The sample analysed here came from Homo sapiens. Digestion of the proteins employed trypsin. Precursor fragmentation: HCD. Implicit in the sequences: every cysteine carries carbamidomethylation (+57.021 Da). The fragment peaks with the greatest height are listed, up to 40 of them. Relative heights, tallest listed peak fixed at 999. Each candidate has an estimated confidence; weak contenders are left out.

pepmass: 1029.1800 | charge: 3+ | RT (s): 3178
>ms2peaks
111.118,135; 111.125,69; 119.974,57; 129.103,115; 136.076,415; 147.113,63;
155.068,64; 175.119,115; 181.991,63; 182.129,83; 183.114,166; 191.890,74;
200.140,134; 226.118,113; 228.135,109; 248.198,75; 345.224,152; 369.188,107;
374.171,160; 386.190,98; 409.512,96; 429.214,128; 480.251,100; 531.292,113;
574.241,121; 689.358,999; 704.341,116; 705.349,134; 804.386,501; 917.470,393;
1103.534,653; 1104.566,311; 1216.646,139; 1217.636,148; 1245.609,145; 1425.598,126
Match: QVYMSLPQGEKVQAM[Oxidation]YIWIDGTGEGLR
Confidence in the match: moderate, 80%
Other candidates: QVYM[Oxidation]SLPQGEKVQAMYIWIDGTGEGLR [very weak, 5%]
The site of the modification is ambiguous.
Protein's organism: Homo sapiens; Observed mass: 3084.518 Da
Peak annotations for the leading candidate:
y1 175.119
y3 345.224
y5 531.292
y7 689.358
y8 804.386
y9 917.470
y10 1103.534
y11 1216.646
b2 228.135
b3-NH3 374.171
b6-H2O 704.341
a2 200.140
PQ internal 226.118
Imm-Y 136.076